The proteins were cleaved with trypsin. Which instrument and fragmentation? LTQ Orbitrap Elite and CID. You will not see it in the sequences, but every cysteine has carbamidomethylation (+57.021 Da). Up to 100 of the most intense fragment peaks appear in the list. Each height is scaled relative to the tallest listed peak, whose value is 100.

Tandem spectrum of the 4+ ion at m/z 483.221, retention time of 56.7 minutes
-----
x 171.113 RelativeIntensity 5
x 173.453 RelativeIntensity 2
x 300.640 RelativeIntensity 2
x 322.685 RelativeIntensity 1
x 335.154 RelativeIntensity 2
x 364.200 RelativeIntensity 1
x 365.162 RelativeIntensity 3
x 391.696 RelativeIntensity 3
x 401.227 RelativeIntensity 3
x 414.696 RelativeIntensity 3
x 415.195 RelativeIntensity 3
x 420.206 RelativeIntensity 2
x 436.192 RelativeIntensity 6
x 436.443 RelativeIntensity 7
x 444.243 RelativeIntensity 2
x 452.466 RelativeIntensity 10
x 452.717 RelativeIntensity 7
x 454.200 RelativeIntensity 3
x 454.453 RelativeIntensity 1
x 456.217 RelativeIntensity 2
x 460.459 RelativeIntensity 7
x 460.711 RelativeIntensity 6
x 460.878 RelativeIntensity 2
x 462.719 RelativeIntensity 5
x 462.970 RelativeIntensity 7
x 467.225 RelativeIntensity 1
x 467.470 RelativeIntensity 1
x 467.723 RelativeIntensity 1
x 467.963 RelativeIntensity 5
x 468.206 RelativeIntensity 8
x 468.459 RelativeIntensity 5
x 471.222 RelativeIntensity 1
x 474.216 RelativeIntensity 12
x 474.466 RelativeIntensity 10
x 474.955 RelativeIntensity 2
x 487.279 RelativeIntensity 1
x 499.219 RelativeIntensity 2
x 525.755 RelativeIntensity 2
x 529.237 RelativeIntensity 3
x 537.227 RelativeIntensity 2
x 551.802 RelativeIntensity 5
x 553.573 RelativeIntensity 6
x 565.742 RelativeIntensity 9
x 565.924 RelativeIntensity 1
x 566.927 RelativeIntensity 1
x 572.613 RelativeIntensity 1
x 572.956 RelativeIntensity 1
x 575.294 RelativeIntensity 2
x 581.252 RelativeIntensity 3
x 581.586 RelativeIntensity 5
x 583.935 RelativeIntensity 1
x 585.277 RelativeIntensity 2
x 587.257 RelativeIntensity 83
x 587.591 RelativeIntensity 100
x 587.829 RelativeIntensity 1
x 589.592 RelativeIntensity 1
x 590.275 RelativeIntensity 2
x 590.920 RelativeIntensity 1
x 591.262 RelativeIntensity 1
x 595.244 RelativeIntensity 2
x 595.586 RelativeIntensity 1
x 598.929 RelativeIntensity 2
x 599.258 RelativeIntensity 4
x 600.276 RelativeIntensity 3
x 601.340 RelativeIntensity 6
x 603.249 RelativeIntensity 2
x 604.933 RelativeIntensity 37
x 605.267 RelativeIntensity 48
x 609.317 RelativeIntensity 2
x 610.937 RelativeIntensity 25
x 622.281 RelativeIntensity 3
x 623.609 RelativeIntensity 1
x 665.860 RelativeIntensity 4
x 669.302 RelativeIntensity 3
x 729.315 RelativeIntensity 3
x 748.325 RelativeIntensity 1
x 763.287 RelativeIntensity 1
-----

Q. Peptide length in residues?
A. Residue count: 17.

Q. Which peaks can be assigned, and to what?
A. y4 at 456.22; y5 +M[Oxidation] at 603.25; y6 +C at 763.29; y9 2+ +PNV at 537.23; y10 2+ +G at 565.74; y11 2+ +I at 622.28; y11 3+ at 415.20; y12 3+ +H at 460.88; y13 2+ +D at 748.33; y13 3+ at 499.22; y14 3+ +Y at 553.57; y15 3+ +T at 587.26; y16 3+ +A at 610.94; b2 +VA at 171.11; b6-H2O at 669.30; b6-H2O 2+ at 335.15; b7-H2O 2+ at 391.70; b8-H2O 2+ at 420.21; b10-H2O 2+ at 525.76; b11-H2O 2+ at 575.29; b13-NH3 2+ at 729.32; precursor-CH4SO 4+ at 467.23; int. YDHI at 529.24; y15 3+ iso1 at 587.59

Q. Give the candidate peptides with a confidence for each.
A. VATYDHIGPNVCM[Oxidation]GDHK, high

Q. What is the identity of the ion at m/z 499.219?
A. The annotation at m/z 499.219 is y13 3+, which stands for the last 13 residues (DHIGPNVCMGDHK), charge 3+.

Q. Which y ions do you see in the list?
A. y4, y5, y6, y9, y10, y11, y12, y13, y14, y15 and y16.

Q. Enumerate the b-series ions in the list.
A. b2.